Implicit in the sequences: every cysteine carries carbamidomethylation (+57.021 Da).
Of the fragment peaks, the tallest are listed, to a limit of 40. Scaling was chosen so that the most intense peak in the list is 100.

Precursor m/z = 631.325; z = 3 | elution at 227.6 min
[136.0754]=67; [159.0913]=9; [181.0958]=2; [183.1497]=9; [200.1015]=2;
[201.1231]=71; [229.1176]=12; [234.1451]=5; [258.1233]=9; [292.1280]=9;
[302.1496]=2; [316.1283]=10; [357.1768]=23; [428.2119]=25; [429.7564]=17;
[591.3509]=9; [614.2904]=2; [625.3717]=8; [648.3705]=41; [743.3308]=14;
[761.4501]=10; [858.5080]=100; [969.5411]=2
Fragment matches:
858.5080 → y8
201.1231 → a2
136.0754 → Y immonium
648.3705 → y6
428.2119 → b4
357.1768 → b3
429.7564 → y8²⁺
743.3308 → b6
229.1176 → b2
761.4501 → y7
316.1283 → int. WE
591.3509 → y5
292.1280 → int. YQ
159.0913 → W immonium
258.1233 → int. AW
625.3717 → int. PLGPFL
234.1451 → y2
302.1496 → int. GPF
969.5411 → y9-NH3
200.1015 → int. QA
614.2904 → b5
Rank 1: DIQAWEYQPLGPFLSK (99%)
PTMs: none
Chemical formula: C90H130N20O25
Theoretical neutral mass: 1890.9516 Da
Share of listed intensity explained: 98%
Bonds covered: 10 of 15
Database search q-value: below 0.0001
From protein: fumarylacetoacetase (hmgB, Q88E48)
Species: Pseudomonas putida
Neutral mass: 1890.953 Da

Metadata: Origin (species): Pseudomonas putida KT2440. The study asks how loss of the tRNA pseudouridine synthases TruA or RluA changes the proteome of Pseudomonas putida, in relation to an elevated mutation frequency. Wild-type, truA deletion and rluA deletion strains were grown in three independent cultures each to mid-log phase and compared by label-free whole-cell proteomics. The sample: strain: PaW85 (KT2440 isogenic); material: whole cells; genotype: truA deletion; medium: M9 glucose + casamino acids; time: mid-log phase. The peptides come from proteins digested with trypsin. Instrument for these spectra: LTQ Orbitrap XL.